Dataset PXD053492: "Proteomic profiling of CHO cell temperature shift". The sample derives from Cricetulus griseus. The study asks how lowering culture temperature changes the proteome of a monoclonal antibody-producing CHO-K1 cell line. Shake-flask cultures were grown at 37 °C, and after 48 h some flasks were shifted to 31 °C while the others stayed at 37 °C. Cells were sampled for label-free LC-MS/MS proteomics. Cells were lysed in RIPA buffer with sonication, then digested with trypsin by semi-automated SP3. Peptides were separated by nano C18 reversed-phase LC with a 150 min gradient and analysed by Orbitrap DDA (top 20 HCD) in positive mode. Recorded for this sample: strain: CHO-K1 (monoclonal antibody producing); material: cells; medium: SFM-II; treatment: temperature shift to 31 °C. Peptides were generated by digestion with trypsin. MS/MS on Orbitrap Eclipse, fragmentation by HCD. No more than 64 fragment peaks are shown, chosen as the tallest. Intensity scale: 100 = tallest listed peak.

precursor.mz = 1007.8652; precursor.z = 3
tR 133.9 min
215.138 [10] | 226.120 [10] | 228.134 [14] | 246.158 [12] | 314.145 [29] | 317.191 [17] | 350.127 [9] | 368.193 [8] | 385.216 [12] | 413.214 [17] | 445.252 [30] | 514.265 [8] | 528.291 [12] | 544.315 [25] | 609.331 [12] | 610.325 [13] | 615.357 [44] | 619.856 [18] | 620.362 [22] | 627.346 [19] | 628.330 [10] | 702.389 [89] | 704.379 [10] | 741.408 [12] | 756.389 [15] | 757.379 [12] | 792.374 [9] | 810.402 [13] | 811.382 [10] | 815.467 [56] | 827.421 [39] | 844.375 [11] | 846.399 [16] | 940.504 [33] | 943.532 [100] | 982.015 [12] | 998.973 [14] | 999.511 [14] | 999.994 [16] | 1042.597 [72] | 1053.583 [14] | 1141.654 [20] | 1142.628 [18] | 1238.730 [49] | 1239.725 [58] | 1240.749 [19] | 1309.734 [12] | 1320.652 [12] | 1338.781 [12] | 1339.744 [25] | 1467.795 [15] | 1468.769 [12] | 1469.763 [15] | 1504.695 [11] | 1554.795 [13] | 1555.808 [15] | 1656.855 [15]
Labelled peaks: y2 at 246.158, y3 at 317.191, y4 at 445.252, y5 at 544.315, y6 at 615.357, y7 at 702.389, y8 at 815.467, y9 at 943.532, y10 at 1042.597, y11 at 1141.654, y12 at 1238.730, y12 2+ at 619.856, b3 at 314.145, b4 at 413.214, b5 at 514.265, b6 at 627.346, b7 at 756.389, b8 at 827.421, b9 at 940.504, b10 at 1053.583, b14 at 1467.795, b15 at 1554.795, b6-H2O at 609.331, b6-NH3 at 610.325, b8-NH3 at 810.402, a4 at 385.216, int. TL at 215.138, int. VQ at 228.134, y12 2+ isotope at 620.362, y12 isotope at 1239.725, b15 isotope at 1555.808
Peptide candidates:
#1 AQNVTLEAILQNATSDNPVVQLSAVQAAR, 99%
Modified residues: none
Calculated mass: 3020.5891 Da
Explained intensity: 73%
Backbone bonds with an ion: 21 of 28
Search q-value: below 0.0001
Observed mass: 3020.574 Da